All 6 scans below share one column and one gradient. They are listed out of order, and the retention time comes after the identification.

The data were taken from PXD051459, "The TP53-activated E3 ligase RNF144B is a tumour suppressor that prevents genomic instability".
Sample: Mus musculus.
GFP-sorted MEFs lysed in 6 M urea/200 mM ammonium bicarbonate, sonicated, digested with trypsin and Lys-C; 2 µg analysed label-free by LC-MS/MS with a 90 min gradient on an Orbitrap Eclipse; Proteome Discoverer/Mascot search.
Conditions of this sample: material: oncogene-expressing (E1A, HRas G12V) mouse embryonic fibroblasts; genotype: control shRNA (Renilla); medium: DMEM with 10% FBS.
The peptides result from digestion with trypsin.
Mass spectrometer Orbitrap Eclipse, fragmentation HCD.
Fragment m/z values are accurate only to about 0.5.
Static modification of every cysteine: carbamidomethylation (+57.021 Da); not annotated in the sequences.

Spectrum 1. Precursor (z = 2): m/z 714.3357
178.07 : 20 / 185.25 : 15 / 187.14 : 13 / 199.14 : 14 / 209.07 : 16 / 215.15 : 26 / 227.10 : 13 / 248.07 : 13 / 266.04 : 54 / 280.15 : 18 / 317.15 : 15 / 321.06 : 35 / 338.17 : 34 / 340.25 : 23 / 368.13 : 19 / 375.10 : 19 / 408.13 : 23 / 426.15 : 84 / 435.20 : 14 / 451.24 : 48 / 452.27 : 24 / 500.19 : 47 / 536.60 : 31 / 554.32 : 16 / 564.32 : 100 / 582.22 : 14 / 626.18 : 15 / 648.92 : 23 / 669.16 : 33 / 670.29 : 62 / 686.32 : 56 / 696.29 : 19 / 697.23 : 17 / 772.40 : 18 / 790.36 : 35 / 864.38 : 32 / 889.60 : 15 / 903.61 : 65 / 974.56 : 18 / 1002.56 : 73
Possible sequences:
- AHEILPELVCCS, probability 99%
What each peak is:
266.04: y2
426.15: y3
864.38: y7
209.07: b2
338.17: b3
451.24: b4
564.32: b5
790.36: b7
903.61: b8
1002.56: b9
248.07: y2-H2O
408.13: y3-H2O
772.40: b7-H2O
974.56: a9
Elution time: 68.7 minutes

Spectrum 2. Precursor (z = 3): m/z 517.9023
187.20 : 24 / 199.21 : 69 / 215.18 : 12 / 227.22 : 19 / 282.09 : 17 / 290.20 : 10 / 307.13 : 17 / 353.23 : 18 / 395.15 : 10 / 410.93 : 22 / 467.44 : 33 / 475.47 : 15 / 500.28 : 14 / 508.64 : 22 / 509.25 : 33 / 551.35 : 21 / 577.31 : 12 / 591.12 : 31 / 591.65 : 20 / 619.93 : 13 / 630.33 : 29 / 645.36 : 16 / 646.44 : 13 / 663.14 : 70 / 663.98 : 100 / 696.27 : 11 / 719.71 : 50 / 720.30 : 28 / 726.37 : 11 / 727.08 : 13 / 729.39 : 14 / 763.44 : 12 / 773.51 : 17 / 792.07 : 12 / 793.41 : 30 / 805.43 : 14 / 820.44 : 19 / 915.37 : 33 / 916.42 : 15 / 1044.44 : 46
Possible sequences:
- LLSGHEGEVYCCK, probability 99%
What each peak is:
307.13: y2
467.44: y3
630.33: y4
729.39: y5
915.37: y7
1044.44: y8
591.12: y9 2+
619.93: y10 2+
663.14: y11 2+
719.71: y12 2+
227.22: b2
290.20: y2-NH3
353.23: b4-H2O
805.43: b8-H2O
199.21: a2
916.42: y7 13C
Elution time: 26.6 minutes

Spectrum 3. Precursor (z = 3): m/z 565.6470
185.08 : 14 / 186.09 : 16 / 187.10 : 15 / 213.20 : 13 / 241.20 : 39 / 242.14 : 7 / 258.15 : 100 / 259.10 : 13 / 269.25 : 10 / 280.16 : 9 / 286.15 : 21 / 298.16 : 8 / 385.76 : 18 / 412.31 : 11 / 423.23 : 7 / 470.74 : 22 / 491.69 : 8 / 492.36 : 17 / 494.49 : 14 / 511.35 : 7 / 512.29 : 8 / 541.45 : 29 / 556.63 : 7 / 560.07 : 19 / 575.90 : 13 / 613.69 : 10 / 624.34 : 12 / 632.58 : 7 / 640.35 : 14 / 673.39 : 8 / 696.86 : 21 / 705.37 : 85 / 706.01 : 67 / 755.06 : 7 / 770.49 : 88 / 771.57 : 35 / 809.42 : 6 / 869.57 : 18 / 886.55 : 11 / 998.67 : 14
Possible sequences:
- WVPSLNEVPLHYLK, probability 99%
What each peak is:
423.23: y3
673.39: y5
770.49: y6
385.76: y6 2+
869.57: y7
998.67: y8
613.69: y10 2+
705.37: y12 2+
470.74: y12 3+
755.06: y13 2+
286.15: b2
809.42: b7-NH3
258.15: a2
771.57: y6 13C
Elution time: 80.0 minutes

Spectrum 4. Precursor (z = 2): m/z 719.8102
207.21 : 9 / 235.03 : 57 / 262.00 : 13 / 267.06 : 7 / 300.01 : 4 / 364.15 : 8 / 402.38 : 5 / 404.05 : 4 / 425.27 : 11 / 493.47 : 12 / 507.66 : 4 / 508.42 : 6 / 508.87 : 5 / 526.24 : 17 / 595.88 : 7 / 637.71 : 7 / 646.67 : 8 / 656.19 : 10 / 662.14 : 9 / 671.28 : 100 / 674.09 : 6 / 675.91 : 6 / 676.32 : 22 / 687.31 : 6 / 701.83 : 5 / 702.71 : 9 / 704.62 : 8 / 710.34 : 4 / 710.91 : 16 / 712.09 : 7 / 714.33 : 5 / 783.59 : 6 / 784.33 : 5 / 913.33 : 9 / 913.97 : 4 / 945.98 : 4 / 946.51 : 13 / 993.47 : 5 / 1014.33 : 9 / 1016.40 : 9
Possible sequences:
- PHEEYQETYDK, probability 99%
What each peak is:
262.00: y2
425.27: y3
526.24: y4
946.51: y7
671.28: y10 2+
235.03: b2
364.15: b3
493.47: b4
656.19: b5
784.33: b6
913.33: b7
1014.33: b8
207.21: a2
710.91: prec-H2O 2+
Elution time: 15.3 minutes

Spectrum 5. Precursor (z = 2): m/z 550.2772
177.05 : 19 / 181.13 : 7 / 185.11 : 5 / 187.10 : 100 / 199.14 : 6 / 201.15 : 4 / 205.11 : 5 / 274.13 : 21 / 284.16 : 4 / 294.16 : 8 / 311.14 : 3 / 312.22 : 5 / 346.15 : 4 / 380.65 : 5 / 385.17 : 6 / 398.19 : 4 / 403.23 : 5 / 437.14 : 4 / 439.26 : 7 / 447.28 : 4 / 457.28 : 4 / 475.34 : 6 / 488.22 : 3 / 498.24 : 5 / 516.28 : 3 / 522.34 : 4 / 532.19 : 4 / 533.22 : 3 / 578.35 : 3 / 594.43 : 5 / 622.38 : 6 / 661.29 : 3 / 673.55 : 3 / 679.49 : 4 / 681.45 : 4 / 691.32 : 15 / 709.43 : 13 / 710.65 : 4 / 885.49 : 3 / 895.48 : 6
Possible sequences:
- GFPTIYFSPA, probability 99%
What each peak is:
187.10: y2
205.11: b2
516.28: b5
284.16: b3-H2O
385.17: b4-H2O
498.24: b5-H2O
661.29: b6-H2O
177.05: a2
885.49: a8
274.13: y3 or a3
Elution time: 92.7 minutes

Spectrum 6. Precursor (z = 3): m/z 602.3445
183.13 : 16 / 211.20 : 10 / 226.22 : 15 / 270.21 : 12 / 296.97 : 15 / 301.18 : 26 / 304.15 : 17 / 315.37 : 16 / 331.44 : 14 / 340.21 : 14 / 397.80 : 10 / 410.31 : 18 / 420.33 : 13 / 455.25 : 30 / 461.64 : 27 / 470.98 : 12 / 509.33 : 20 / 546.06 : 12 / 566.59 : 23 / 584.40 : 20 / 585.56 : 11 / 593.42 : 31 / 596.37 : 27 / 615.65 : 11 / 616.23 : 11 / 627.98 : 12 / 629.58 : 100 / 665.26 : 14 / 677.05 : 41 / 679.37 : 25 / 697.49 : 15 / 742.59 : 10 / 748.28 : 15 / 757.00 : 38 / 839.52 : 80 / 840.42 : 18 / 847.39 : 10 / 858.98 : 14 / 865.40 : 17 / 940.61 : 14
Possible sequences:
- PQALVTSPATPLPAGSGIK, probability 99%
What each peak is:
629.58: y7
315.37: y7 2+
742.59: y8
839.52: y9
420.33: y9 2+
940.61: y10
470.98: y10 2+
226.22: b2
410.31: b4
509.33: b5
697.49: b7
865.40: b9
546.06: y12-H2O 2+
593.42: b6-NH3
679.37: b7-H2O
596.37: prec-H2O 3+
840.42: y9 13C
Elution time: 61.5 minutes